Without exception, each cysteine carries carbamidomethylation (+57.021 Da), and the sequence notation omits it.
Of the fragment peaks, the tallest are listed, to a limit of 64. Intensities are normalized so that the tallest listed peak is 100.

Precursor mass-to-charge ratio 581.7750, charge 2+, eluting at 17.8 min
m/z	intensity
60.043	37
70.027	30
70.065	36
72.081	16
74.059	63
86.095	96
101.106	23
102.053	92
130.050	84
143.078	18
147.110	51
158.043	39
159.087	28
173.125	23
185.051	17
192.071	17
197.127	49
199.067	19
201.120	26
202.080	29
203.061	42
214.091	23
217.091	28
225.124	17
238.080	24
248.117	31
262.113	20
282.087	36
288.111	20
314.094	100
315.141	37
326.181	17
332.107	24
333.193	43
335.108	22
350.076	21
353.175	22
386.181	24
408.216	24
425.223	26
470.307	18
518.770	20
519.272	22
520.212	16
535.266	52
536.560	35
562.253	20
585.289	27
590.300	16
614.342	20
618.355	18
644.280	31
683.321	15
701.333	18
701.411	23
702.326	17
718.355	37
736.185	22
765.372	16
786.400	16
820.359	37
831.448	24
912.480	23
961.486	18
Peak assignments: 147.110: y1 | 333.193: y2 | 519.272: y3 | 590.300: y4 | 718.355: y5 | 831.448: y6 | 203.061: b2 | 332.107: b3 | 644.280: b6 | 701.333: y5-NH3 | 185.051: b2-H2O | 314.094: b3-H2O | 386.181: QAW internal | 60.043: imm S | 86.095: imm L/I | 101.106: imm K | 102.053: imm E | 159.087: imm W | 702.326: y5-NH3 isotope
Suggested sequence: DSELQAWWK
Conf.: 99%
Other possibilities: none found
Monoisotopic mass: 1161.5455 Da | Mass error: -8.6 ppm | Intensity explained: 38% | Backbone bonds with an ion: 7 of 8 | Measured neutral mass: 1161.535 Da

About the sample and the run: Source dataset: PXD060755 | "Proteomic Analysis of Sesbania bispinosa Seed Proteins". Experimental condition: organism: Sesbania bispinosa; material: seed; extract: Tris-HCl buffer extract, ammonium sulfate precipitated, SDS-PAGE in-gel tryptic digest. The digesting enzyme was trypsin. The peptides were measured on 6540 Q-TOF LC/MS.